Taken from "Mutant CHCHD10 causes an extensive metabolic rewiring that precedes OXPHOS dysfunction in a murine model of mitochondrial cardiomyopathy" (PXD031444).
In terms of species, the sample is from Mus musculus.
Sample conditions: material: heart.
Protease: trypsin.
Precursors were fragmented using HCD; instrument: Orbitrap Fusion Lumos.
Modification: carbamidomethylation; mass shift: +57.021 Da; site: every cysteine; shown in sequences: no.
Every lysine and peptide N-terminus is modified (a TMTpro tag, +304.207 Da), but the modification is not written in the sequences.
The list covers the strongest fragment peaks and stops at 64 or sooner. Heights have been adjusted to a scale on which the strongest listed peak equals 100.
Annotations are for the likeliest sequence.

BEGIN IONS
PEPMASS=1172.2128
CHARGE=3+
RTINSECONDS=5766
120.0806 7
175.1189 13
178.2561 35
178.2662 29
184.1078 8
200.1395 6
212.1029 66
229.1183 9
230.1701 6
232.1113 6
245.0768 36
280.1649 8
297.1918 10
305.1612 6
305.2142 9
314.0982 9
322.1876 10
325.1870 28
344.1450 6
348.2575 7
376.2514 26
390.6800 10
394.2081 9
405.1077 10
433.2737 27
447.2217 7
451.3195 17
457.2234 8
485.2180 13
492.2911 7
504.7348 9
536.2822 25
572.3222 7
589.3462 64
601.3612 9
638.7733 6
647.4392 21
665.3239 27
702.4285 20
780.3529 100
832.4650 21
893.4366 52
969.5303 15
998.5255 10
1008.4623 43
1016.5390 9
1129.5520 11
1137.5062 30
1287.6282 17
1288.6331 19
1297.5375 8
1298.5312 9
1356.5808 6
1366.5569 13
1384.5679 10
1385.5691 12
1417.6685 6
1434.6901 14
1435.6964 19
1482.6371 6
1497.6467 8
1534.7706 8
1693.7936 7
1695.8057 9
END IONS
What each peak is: 175.1189: y1, 322.1876: y2, 492.2911: y4, 589.3462: y5, 702.4285: y6, 969.5303: y8, 1129.5520: y9, 1287.6282: y11, 1434.6901: y12, 1693.7936: y14, 376.2514: b1, 536.2822: b2, 665.3239: b3, 780.3529: b4, 893.4366: b5, 1008.4623: b6, 1137.5062: b7, 1297.5375: b8, 1384.5679: b9, 1497.6467: b10, 305.1612: y2-NH3, 572.3222: y5-NH3, 1417.6685: y12-NH3, 1366.5569: b9-H2O, 348.2575: a1, 1356.5808: a9, 184.1078: int PN-CO, 212.1029: int PN, 229.1183: int DI, 245.0768: int ED, 325.1870: int LPN, 344.1450: int DID, 405.1077: int CED, 485.2180: int PNIC, 120.0806: immonium F, 305.2142: whole tag, 1288.6331: y11 isotope, 1298.5312: b8 isotope, 1385.5691: b9 isotope, 1435.6964: y12 isotope
Top hit: ACEDIDECSLPNICVFGTCH[+15.9949]NLPGLFR
Certainty: about even